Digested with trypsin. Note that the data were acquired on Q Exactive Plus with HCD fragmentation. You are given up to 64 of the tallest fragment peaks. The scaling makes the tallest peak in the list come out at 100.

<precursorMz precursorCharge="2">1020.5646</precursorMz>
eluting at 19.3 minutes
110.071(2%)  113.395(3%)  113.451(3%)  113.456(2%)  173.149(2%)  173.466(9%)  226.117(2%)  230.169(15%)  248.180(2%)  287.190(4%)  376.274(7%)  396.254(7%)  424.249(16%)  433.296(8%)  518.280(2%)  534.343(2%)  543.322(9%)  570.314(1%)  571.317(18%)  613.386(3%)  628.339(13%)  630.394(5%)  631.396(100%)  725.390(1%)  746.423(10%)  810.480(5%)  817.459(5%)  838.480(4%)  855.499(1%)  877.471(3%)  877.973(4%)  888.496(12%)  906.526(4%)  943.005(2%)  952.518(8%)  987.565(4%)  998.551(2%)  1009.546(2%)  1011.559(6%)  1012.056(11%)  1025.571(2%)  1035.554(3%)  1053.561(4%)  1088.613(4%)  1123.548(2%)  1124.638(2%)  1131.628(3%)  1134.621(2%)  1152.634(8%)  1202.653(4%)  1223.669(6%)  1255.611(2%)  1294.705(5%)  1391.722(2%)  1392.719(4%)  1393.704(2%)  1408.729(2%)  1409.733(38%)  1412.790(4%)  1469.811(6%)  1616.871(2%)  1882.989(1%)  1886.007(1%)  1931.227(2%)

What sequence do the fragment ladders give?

Precursor (2+) at m/z 1020.5646: neutral mass 2039.115 Da.

y series, read from the C-terminus, starting from water plus a proton (19.018):
y1 376.274: +357.256 = K(+229.16)
y2 433.296: +57.022 = G
y3 534.343: +101.047 = T
y4 631.396: +97.053 = P
y5 746.423: +115.027 = D
y6 817.459: +71.036 = A
y7 888.496: +71.037 = A
y8 987.565: +99.069 = V
y9 1088.613: +101.048 = T
y10 1202.653: +114.040 = N
y12 1412.790: +210.137 = perhaps L/I + P (order unknown)
y13 1469.811: +57.021 = G
y14 1616.871: +147.060 = F
From the final y ion to the whole peptide (MH+): 423.25 = perhaps G + H, or P + P, after taking off the terminal +229.16 (order unknown)

b-ion ladder, read starting at the N-terminus, from a single proton (1.007):
b1 287.190: +286.183 = G with the terminal +229.16
b2 424.249: +137.059 = H
b3 571.317: +147.068 = F
b4 628.339: +57.022 = G
b5 725.390: +97.051 = P
b6 838.480: +113.090 = L/I
b7 952.518: +114.038 = N
b8 1053.561: +101.043 = T
b9 1152.634: +99.073 = V
b10 1223.669: +71.035 = A
b11 1294.705: +71.036 = A
b12 1409.733: +115.028 = D

Result: (+229.16)-GHFGPLNTVAADPTGK(+229.16), 2039.121 Da (calculated). These steps cannot tell L from I.

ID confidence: near certain, 99%
Identified fragments:
ion	m/z
imm. H	110.071
intact tag	230.169
b1	287.190
y1	376.274
a2	396.254
b2	424.249
y2	433.296
b8-H2O(2+)	518.280
y3	534.343
a3	543.322
b3	571.317
y4-H2O	613.386
b4	628.339
y4	631.396
b5	725.390
y5	746.423
a6	810.480
y6	817.459
b6	838.480
y15(2+)	877.471
y15(2+) 13C	877.973
y7	888.496
b7	952.518
y8	987.565
prec-H2O(2+)	1011.559
prec-NH3(2+)	1012.056
a8	1025.571
b8-H2O	1035.554
b8	1053.561
y9	1088.613
a9	1124.638
b9-H2O	1134.621
b9	1152.634
y10	1202.653
b10	1223.669
b11	1294.705
b12-H2O	1391.722
b12-H2O 13C	1392.719
b12	1409.733
y12	1412.790
y13	1469.811
y14	1616.871